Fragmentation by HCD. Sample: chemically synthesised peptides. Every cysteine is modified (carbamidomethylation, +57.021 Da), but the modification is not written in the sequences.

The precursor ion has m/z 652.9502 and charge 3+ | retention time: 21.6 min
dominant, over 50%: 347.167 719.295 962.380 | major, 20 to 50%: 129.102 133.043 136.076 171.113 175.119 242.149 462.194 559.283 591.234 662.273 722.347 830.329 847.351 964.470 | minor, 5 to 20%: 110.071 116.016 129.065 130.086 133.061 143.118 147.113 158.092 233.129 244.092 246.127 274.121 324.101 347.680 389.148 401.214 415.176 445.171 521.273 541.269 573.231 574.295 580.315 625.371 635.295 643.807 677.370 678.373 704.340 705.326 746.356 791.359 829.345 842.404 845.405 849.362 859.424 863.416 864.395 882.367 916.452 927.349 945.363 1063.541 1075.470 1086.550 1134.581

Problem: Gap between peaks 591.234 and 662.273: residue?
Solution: The residue matching the gap of 71.039 is alanine (A), residue mass 71.037.

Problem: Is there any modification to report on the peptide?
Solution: No, none.

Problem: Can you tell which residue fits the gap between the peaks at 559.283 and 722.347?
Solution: The peaks are 163.064 apart, matching tyrosine (Y) with residue mass 163.063.

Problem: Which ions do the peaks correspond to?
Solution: 175.119: y1 +R, 347.167: y3 +GD, 462.194: y4 +D, 591.234: y5 +E, 662.273: y6 +A, 719.295: y7 +G, 847.351: y8 +Q, 962.380: y9 +D, 1075.470: y10 +L, 401.214: b4, 559.283: b6 +SA, 722.347: b7 +Y, 158.092: y1-NH3, 445.171: y4-NH3, 573.231: y5-H2O, 829.345: y8-H2O, 830.329: y8-NH3, 415.176: y8-H2O 2+, 541.269: b6-H2O, 704.340: b7-H2O, 705.326: b7-NH3, 129.065: int GA, 244.092: int DQ, 246.127: int CL-CO, 274.121: int CL, 324.101: int YC, 389.148: int CLD, 133.043: immonium C(cam), 136.076: immonium Y

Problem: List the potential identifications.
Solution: NSKASAYCLDQGAEDGDR 99%

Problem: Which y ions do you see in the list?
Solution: y1, y3, y4, y5, y6, y7, y8, y9 and y10.